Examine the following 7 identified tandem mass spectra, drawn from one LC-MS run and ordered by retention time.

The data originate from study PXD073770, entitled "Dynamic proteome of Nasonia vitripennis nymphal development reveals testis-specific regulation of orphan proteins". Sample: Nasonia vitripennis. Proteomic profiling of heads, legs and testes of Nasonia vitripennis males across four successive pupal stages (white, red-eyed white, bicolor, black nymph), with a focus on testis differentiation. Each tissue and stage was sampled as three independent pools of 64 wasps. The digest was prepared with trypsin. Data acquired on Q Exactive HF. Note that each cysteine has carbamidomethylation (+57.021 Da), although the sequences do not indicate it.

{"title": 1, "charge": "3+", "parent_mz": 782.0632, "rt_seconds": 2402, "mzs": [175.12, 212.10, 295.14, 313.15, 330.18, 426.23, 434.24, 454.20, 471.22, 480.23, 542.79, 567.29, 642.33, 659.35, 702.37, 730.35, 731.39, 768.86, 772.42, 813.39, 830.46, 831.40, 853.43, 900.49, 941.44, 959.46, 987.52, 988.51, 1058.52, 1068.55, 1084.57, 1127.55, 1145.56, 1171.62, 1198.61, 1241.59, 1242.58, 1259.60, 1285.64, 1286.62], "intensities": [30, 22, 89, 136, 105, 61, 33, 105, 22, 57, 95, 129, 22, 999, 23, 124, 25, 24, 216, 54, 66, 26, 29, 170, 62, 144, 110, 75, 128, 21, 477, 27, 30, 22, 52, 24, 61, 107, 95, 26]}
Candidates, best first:
#1 TSHQIYTQVSNPSQIPQTASR via the M+1 peak (99%)
Share of listed intensity explained: 92%; Protein: Phosphatidylinositol-3-phosphatase SAC1 (100122262, A0A7M7M838)
Assigned peaks: 175.12 -> y1, 212.10 -> int. NP, 295.14 -> int. PSQ-H2O, 313.15 -> int. PSQ, 330.18 -> y6++, 426.23 -> int. PSQI, 434.24 -> y4, 454.20 -> b4, 471.22 -> b8-H2O++, 480.23 -> b8++, 542.79 -> y10++, 567.29 -> b5, 659.35 -> y6, 730.35 -> b6, 772.42 -> y7, 813.39 -> b7-H2O, 831.40 -> b7, 900.49 -> y8, 941.44 -> b8-H2O, 959.46 -> b8, 987.52 -> y9, 1058.52 -> b9, 1084.57 -> y10, 1127.55 -> b10-H2O, 1145.56 -> b10, 1198.61 -> y11, 1241.59 -> b11-H2O, 1242.58 -> b11-NH3, 1259.60 -> b11, 1285.64 -> y12

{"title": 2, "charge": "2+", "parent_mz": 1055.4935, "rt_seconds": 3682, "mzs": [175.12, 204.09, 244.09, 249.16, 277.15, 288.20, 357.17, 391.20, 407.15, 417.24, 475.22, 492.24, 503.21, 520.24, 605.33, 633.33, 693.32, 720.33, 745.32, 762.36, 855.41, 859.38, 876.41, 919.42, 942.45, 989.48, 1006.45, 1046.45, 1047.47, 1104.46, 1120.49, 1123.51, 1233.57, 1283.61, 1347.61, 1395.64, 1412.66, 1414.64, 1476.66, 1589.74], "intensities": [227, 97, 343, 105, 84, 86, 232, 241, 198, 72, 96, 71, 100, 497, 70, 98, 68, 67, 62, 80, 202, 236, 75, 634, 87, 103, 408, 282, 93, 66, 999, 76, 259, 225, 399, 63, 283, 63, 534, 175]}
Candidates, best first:
#1 LYNEIENINSPEM[Oxidation]EELR via the M+1 peak (99%)
Share of listed intensity explained: 87%; Protein: Vitellogenin domain-containing protein (A0A7M7G6M5)
Assigned peaks: 175.12 -> y1, 244.09 -> int. NE, 249.16 -> a2, 277.15 -> b2, 288.20 -> y2, 357.17 -> int. NEI, 391.20 -> b3, 407.15 -> int. YNE, 417.24 -> y3, 503.21 -> b4-NH3, 520.24 -> b4, 605.33 -> a5, 633.33 -> b5, 693.32 -> y5, 762.36 -> b6, 855.41 -> y7-CH4SO, 859.38 -> b7-NH3, 876.41 -> b7, 919.42 -> y7, 942.45 -> y8-CH4SO, 989.48 -> b8, 1006.45 -> y8, 1120.49 -> y9, 1233.57 -> y10, 1283.61 -> y11-CH4SO, 1347.61 -> y11, 1412.66 -> y12-CH4SO, 1476.66 -> y12, 1589.74 -> y13

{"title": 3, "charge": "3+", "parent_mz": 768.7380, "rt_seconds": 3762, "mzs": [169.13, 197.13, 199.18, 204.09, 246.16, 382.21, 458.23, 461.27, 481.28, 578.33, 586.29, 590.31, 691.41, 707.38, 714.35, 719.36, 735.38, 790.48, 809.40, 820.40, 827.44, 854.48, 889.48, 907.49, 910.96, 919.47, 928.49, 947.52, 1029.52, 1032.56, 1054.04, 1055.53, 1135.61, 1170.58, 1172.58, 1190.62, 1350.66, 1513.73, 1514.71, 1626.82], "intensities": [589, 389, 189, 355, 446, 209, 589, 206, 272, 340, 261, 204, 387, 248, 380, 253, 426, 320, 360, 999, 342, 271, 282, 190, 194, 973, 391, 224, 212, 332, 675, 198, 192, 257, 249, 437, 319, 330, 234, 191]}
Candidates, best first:
#1 VPPNGLVIYCGTIVTEEGKEK via the M+1 peak (99%)
Share of listed intensity explained: 55%; Protein: Eukaryotic peptide chain release factor subunit 1 (100118208, A0A7M7H6Y0)
Assigned peaks: 169.13 -> a2, 197.13 -> b2, 382.21 -> int. PNGL, 461.27 -> y4, 481.28 -> int. PNGLV, 578.33 -> b6, 590.31 -> y5, 719.36 -> y6, 735.38 -> y20+++, 790.48 -> b8, 820.40 -> y7, 919.47 -> y8, 1032.56 -> y9, 1054.04 -> y19++, 1170.58 -> b11, 1190.62 -> y11, 1350.66 -> y12, 1513.73 -> y13, 1626.82 -> y14

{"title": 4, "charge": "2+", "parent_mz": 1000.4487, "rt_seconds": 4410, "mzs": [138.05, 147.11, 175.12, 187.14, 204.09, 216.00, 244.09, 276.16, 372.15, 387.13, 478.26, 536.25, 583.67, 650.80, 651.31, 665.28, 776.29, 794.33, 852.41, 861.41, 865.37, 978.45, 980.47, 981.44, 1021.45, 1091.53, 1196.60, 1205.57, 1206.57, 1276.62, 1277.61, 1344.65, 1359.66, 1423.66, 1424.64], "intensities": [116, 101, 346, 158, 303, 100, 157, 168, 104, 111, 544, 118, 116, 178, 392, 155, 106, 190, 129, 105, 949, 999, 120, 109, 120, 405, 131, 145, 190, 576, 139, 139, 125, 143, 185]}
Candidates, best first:
#1 GFDQQM[Oxidation]ANIIAEEMETR via the M+1 peak (98%)
Share of listed intensity explained: 60%
Assigned peaks: 175.12 -> y1, 244.09 -> int. DQ, 276.16 -> y2, 536.25 -> y4, 665.28 -> y5, 776.29 -> b7-H2O, 794.33 -> b7, 865.37 -> y7, 978.45 -> y8, 1021.45 -> b9, 1091.53 -> y9, 1205.57 -> b11, 1206.57 -> b11 13C, 1276.62 -> y11, 1359.66 -> y12-CH4SO, 1423.66 -> y12

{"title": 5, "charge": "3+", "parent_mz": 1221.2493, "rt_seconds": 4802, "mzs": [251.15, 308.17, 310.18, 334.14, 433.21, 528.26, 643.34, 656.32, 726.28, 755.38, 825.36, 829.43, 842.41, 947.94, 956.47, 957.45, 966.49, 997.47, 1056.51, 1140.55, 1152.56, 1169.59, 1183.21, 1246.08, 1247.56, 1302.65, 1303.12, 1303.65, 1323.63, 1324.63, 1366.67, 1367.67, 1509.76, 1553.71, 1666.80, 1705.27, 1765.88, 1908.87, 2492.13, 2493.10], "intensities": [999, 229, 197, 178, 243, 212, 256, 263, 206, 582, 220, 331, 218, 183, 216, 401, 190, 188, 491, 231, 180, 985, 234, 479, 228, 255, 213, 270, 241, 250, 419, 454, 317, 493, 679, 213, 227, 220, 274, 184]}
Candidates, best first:
#1 IHGGYQSVDVIPDFDNHVITEGNWHWGYLYK via the M+2 peak (99%)
Share of listed intensity explained: 63%
Assigned peaks: 251.15 -> b2, 308.17 -> b3, 310.18 -> y2, 528.26 -> b5, 643.34 -> y5, 656.32 -> b6, 726.28 -> int. PDFDNH, 829.43 -> y6, 842.41 -> b8, 947.94 -> b17++, 957.45 -> b9, 966.49 -> y7, 997.47 -> b18++, 1056.51 -> b10, 1152.56 -> y8, 1169.59 -> b11, 1246.08 -> y20++, 1323.63 -> y10, 1324.63 -> y10 13C, 1553.71 -> y12, 1666.80 -> y13, 1705.27 -> y29++, 1765.88 -> y14

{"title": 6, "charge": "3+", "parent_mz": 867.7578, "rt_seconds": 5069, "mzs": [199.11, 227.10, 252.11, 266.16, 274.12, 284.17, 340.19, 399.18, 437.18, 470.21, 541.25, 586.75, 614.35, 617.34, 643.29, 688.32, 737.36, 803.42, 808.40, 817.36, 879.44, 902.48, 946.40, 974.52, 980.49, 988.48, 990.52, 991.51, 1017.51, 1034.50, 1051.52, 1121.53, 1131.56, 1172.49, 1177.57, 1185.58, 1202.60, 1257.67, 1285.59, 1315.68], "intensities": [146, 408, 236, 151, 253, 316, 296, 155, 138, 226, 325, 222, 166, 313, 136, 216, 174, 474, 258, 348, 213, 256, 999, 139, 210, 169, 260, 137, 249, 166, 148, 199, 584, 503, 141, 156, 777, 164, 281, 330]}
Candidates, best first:
#1 GGHFAAFEEPELLANDVWSFVHK via the M+1 peak (99%)
Share of listed intensity explained: 73%; Protein: Epoxide hydrolase (EH1, B3U0E6)
Assigned peaks: 199.11 -> int. EP-CO, 227.10 -> int. EP, 252.11 -> b3, 266.16 -> y2-H2O, 284.17 -> y2, 340.19 -> int. PEL, 399.18 -> b4, 470.21 -> b5, 541.25 -> b6, 586.75 -> b11++, 617.34 -> y5, 643.29 -> b12++, 688.32 -> b7, 803.42 -> y6, 817.36 -> b8, 902.48 -> y7, 946.40 -> b9, 1017.51 -> y8, 1131.56 -> y9, 1172.49 -> b11, 1185.58 -> y10-NH3, 1202.60 -> y10, 1285.59 -> b12, 1315.68 -> y11

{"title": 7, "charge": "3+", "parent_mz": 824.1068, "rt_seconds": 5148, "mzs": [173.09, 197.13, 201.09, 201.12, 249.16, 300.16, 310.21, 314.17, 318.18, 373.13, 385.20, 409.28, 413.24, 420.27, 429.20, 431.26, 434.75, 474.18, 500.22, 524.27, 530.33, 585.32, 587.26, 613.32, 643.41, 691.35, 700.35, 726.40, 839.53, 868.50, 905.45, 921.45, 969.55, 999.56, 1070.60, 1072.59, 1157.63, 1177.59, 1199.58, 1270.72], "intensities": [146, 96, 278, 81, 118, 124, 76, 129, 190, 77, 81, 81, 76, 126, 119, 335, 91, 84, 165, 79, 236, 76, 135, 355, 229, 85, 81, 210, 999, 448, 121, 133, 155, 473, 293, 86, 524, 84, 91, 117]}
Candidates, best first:
#1 AELDALLTDEQLSACPVLVLGNK via the M+1 peak (99%)
Share of listed intensity explained: 73%; Protein: small monomeric GTPase (100119718, K7IWW9)
Assigned peaks: 173.09 -> a2, 197.13 -> int. PV, 201.09 -> b2, 201.12 -> int. LS, 300.16 -> int. LDA, 310.21 -> int. PVL, 314.17 -> b3, 318.18 -> y3, 409.28 -> int. PVLV, 420.27 -> y8++, 429.20 -> b4, 431.26 -> y4, 474.18 -> int. TDEQ, 530.33 -> y5, 585.32 -> a6, 613.32 -> b6, 643.41 -> y6, 726.40 -> b7, 839.53 -> y8, 999.56 -> y9, 1070.60 -> y10, 1157.63 -> y11, 1199.58 -> b11, 1270.72 -> y12